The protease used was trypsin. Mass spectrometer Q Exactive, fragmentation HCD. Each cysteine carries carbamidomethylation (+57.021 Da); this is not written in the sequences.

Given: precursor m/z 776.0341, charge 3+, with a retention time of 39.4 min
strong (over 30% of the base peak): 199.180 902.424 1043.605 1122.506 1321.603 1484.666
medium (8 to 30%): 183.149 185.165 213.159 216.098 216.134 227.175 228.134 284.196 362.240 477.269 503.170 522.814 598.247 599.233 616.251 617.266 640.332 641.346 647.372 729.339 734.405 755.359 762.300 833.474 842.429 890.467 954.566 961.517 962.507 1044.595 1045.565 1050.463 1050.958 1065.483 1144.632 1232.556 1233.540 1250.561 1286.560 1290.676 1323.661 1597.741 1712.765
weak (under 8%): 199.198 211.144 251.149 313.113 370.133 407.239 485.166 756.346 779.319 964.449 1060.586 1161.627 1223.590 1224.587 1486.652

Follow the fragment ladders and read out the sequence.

The 3+ precursor at m/z 776.0341 corresponds to a neutral mass of 2325.080 Da.

We read the y series from the C-terminus, starting from water plus a proton (19.018):
y(n) 362.240: +343.222 = a stretch of undetermined residues
y(n) 477.269: +115.029 = D
y(n) 640.332: +163.063 = Y
y(n) 755.359: +115.027 = D
y(n) 902.424: +147.065 = F
y(n) 1065.483: +163.059 = Y
y(n) 1122.506: +57.023 = G
y(n) 1250.561: +128.055 = Q
y(n) 1321.603: +71.042 = A
y(n) 1484.666: +163.063 = Y
y(n) 1597.741: +113.075 = L/I
y(n) 1712.765: +115.024 = D
Whole peptide (MH+) minus the last y ion: 613.32 = a stretch of undetermined residues

The b-ion series, read from the N-terminus, with a start of 1.007 (one proton):
b2 227.175: +226.168 = possibly L/I + L/I
b3 284.196: +57.021 = G
b(n) 729.339: +445.143 = a stretch of undetermined residues
b(n) 842.429: +113.090 = L/I

Given the precursor mass, the b ion at 284.196 and the y ion at 1712.765 break bonds that are 330.13 apart: a stretch of undetermined residues

The steps fix [gap 226.168]G[gap 330.13]DLYAQGYFDYD[gap 343.222], where a mass stands for residues that they leave open. Each L may be isoleucine.

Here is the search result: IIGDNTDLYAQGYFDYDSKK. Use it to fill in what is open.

226.168 = II (calculated 226.168)
330.13 = DNT (calculated 330.118)
343.222 = SKK (calculated 343.222)
Whole peptide: calculated 2325.080 Da, measured 2325.080.

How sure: high
Peak identities: {"a2": 199.180, "y9": 1122.506, "y11": 1321.603, "y12": 1484.666, "y7": 902.424, "y6": 755.359, "y5": 640.332, "y10": 1250.561, "y10-NH3": 1233.540, "y18++ isotope": 1050.958, "y8": 1065.483, "y3": 362.240, "b2": 227.175, "y13": 1597.741, "y18++": 1050.463, "b7": 729.339, "b3": 284.196, "y14": 1712.765, "internal SK": 216.134, "b8": 842.429, "y4": 477.269, "internal NT": 216.098, "y10-NH3++": 617.266, "y10-H2O": 1232.556, "y16++": 964.449}